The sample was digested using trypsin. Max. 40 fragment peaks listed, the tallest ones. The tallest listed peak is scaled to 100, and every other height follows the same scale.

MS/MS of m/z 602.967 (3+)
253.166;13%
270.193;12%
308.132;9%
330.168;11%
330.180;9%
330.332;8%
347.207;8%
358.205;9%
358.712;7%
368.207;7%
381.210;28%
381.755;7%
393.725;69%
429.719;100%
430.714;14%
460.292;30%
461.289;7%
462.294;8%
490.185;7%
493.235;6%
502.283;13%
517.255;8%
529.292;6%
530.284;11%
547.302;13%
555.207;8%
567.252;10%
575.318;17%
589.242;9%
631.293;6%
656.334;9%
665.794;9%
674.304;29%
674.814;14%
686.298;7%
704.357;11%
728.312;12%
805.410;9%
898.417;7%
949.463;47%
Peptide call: LRMERGN[+0.9840]GSTEDLTAR
Confidence: very high, 98%
PTMs: deamidation on N7
Elemental formula: C71H123N25O28S
Share of listed intensity explained: 55%
Bond coverage: 8 of 15
Precursor neutral mass: 1805.879 Da
Assignments: 347.207 y3, 460.292 y4, 575.318 y5, 704.357 y6, 805.410 y7, 949.463 y9, 270.193 b2, 530.284 b4, 429.719 b7 2+, 674.304 b12 2+, 330.180 y3-NH3, 253.166 b2-NH3, 898.417 b8-NH3, 493.235 b9-NH3 2+, 665.794 b12-NH3 2+, 502.283 a4, 330.168 int(DLT)